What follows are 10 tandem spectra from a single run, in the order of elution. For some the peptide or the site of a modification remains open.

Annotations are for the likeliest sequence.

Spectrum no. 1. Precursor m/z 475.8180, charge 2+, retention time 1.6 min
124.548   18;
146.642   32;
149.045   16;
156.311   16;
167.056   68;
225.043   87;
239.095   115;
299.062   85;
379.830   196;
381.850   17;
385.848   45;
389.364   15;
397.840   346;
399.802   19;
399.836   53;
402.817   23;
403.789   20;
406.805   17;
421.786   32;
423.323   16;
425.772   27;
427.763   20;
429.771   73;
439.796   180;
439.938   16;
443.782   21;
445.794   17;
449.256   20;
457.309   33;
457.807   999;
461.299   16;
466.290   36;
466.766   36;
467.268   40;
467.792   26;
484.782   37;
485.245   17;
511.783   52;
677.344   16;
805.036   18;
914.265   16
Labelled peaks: -
Top candidate: no reliable match

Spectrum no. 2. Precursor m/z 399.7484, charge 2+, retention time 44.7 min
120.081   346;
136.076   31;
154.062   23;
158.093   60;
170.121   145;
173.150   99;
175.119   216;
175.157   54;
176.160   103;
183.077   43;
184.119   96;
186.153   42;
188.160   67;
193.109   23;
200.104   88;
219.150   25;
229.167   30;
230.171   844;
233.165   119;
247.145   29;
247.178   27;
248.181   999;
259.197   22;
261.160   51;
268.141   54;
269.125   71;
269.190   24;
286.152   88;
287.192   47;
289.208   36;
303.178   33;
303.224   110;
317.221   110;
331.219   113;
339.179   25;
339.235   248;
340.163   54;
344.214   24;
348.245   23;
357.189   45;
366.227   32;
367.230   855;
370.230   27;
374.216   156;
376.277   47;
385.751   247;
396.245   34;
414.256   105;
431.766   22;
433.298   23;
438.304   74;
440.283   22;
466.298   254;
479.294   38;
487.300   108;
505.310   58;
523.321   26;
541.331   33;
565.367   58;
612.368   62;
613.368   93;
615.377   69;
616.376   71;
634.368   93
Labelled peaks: -
Top candidate: none found

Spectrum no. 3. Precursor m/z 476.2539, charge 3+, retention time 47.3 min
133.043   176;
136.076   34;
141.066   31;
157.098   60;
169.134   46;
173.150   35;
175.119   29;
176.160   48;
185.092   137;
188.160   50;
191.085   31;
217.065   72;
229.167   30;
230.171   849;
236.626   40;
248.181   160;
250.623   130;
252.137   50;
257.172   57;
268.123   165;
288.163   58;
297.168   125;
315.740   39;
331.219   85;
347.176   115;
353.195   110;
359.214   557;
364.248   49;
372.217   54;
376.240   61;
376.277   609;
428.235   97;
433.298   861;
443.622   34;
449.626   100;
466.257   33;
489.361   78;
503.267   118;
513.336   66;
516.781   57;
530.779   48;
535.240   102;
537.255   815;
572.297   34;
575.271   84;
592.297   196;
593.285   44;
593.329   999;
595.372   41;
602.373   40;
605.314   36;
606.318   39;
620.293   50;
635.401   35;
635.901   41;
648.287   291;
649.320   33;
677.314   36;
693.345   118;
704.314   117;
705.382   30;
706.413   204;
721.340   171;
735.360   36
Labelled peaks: 376.277: y1 | 433.298: y2 | 593.329: y3 | 297.168: y3^2 | 706.413: y4 | 721.340: b4 | 693.345: a4 | 133.043: imm(C(cam)) | 230.171: tag ion
Top candidate: [TMT6plex]-HGC[Carbamidomethyl]HLC[Carbamidomethyl]GK[TMT6plex]
Match probability: 30%

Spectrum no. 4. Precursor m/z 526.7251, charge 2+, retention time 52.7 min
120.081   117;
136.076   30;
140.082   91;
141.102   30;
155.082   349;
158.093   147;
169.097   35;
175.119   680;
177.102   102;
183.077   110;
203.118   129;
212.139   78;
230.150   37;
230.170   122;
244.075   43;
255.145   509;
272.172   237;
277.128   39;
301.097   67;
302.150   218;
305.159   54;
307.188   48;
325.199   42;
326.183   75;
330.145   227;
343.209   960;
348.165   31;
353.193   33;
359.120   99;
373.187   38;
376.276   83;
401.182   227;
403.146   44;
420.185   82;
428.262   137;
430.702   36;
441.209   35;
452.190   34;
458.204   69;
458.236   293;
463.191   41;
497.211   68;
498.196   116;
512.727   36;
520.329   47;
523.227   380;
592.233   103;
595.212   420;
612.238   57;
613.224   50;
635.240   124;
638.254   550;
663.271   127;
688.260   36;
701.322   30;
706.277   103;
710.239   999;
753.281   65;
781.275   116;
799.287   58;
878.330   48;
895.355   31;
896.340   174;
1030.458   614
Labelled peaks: -
Top candidate: not identified

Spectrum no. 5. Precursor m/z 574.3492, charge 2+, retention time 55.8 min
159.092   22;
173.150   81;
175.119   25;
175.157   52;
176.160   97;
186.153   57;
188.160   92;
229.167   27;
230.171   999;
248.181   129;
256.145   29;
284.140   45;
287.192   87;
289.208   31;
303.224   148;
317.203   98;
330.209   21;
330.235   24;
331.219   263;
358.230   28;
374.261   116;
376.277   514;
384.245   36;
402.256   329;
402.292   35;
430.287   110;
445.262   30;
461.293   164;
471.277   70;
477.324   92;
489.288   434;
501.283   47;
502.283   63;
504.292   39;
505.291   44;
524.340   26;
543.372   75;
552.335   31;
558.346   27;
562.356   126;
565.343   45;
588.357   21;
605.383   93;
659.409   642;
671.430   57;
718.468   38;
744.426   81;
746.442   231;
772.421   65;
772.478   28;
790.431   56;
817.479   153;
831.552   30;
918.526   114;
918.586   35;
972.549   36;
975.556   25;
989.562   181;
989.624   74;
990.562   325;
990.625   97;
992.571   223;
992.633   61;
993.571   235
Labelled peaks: -
Top candidate: unassigned

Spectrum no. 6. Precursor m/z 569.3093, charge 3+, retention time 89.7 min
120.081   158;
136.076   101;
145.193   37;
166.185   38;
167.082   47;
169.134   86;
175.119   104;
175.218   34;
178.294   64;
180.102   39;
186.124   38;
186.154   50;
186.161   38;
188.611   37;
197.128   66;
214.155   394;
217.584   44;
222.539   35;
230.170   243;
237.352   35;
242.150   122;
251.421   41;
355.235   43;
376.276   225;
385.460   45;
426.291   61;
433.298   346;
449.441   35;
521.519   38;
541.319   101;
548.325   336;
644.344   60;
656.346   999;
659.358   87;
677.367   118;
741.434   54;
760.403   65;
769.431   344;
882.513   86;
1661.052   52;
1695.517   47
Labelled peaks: -
Top candidate: none found

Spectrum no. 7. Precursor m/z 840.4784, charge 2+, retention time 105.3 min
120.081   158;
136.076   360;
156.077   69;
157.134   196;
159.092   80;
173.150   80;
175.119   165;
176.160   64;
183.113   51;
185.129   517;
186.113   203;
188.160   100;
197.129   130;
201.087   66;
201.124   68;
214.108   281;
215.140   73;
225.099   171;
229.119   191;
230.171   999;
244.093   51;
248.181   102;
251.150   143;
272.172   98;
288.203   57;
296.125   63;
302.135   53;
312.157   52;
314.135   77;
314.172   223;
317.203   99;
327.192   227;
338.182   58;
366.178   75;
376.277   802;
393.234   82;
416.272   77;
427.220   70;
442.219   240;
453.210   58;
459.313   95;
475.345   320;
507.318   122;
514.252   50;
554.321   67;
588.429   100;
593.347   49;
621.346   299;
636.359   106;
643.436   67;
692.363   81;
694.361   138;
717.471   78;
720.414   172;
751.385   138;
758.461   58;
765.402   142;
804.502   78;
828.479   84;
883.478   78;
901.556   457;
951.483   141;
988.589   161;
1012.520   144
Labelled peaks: -
Top candidate: no peptide assigned

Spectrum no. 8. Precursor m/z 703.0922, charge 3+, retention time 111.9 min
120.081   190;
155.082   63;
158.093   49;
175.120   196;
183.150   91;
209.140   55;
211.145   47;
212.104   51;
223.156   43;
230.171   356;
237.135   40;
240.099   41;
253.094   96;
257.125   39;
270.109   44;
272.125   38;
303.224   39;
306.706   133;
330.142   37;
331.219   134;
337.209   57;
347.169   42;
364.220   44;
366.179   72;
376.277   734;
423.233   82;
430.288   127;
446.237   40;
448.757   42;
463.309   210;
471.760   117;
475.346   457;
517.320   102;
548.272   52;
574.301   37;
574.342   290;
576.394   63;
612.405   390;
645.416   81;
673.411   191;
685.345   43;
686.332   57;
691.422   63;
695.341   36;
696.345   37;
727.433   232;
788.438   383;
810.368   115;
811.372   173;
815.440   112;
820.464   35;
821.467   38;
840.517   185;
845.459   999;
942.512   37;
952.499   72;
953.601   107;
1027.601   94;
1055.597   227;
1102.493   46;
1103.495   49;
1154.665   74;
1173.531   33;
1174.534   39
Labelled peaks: -
Top candidate: unknown
Some peaks fit a peptide that may have been co-isolated: [TMT6plex]-TC[Carbamidomethyl]GFDFSGALEDISK[TMT6plex], 3+, precursor 702.36. Ions: 376.277: y1 | 463.309: y2 | 548.272: b3 | 576.394: y3 | 691.422: y4 | 695.341: b4 | 810.368: b5 | 820.464: y5

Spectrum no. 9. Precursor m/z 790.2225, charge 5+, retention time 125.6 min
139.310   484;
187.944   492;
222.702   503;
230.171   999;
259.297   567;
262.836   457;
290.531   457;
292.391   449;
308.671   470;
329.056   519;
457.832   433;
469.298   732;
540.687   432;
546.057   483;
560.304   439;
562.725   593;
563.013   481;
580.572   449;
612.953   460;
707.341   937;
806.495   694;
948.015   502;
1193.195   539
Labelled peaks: -
Top candidate: no reliable match

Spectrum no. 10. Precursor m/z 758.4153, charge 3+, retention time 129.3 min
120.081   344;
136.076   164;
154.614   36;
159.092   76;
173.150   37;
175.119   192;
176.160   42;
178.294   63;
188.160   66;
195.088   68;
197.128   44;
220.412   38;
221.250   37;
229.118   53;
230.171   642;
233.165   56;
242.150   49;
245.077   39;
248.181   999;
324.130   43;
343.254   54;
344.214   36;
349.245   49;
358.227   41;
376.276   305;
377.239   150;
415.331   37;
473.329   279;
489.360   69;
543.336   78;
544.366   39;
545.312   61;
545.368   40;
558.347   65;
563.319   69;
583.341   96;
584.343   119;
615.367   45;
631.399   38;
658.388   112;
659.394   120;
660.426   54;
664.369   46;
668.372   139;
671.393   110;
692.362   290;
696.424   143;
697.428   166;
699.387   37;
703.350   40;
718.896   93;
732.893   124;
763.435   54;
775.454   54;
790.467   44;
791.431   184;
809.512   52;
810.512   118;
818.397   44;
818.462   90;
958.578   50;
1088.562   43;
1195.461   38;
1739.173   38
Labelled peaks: 376.276: y1 | 489.360: y2 | 660.426: y4 | 775.454: y5 | 543.336: b3 | 671.393: b4 | 818.462: b5 | 790.467: a5 | 120.081: imm(F) | 136.076: imm(Y) | 230.171: tag ion
Top candidate: [TMT6plex]-ALEQFLQEYFDGNLK[TMT6plex]
Match probability: 85%
Chemical formula: C100[13C]8H163N21[15N]2O30 | Matched intensity: 28% | Protein: Protein disulfide-isomerase A3 (Pdia3, P27773) | Taxon: Mus musculus | Order taken from the database: A1-E3, L6-F10, G12-N13
Likely interfering peptide: [TMT6plex]-NAPAIIFIDELDAIAPK[TMT6plex], 3+, precursor 757.12. Ions: 473.329: y2 | 544.366: y3 | 583.341: b4 | 696.424: b5 | 809.512: b6

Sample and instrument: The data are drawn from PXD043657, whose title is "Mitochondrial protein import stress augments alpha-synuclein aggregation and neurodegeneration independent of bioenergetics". This sample is of Mus musculus origin. Sample conditions: material: spinal cord, Triton X-100 insoluble fraction; extract: 0.5% Triton X-100 insoluble fraction. Proteolysis: trypsin. Spectrometer: Orbitrap Fusion Lumos.